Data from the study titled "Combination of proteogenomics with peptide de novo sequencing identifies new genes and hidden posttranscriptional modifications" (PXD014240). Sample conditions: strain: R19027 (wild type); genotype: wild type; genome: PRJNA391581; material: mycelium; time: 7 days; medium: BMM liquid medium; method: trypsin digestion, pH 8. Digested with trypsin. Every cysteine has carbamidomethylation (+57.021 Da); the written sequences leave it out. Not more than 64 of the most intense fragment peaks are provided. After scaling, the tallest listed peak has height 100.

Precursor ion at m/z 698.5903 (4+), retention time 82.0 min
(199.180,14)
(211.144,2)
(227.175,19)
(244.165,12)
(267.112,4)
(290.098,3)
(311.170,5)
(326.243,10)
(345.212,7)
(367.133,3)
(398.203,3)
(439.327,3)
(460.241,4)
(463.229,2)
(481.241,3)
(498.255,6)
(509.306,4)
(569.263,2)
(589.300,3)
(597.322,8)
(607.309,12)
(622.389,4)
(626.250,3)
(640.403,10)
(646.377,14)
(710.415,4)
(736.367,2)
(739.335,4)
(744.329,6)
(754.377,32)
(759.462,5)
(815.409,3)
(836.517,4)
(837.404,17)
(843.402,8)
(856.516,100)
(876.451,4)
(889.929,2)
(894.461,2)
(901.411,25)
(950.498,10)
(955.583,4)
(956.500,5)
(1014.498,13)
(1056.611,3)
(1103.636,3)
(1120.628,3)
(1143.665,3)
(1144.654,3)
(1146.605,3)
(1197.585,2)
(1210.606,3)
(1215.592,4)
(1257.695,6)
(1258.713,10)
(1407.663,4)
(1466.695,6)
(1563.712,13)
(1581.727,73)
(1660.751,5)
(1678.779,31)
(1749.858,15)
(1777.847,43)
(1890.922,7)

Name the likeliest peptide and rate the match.
- SSDLGHFVLSATHNDPVIM(ox)FFDTPK	confident

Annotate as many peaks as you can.
244.165 → y2 +PK
345.212 → y3 +T
460.241 → y4 +D
607.309 → y5 +F
754.377 → y6 +F
901.411 → y7 +M(ox)
1014.498 → y8 +I
1210.606 → y10 +PV
290.098 → b3 +SSD
744.329 → b7
843.402 → b8 +V
1215.592 → b12
1466.695 → b14 +HN
1581.727 → b15 +D
1678.779 → b16 +P
1777.847 → b17 +V
1890.922 → b18 +I
589.300 → y5-18
736.367 → y6-18
950.498 → y8-64
1197.585 → b12-18
1563.712 → b15-18
1660.751 → b16-18
815.409 → a8
1749.858 → a17
367.133 → int HND

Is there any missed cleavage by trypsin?
Zero.

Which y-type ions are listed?
y2, y3, y4, y5, y6, y7, y8 and y10.

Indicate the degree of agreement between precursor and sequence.
The calculated value is m/z 698.5904, and the resulting error is -0.1 ppm.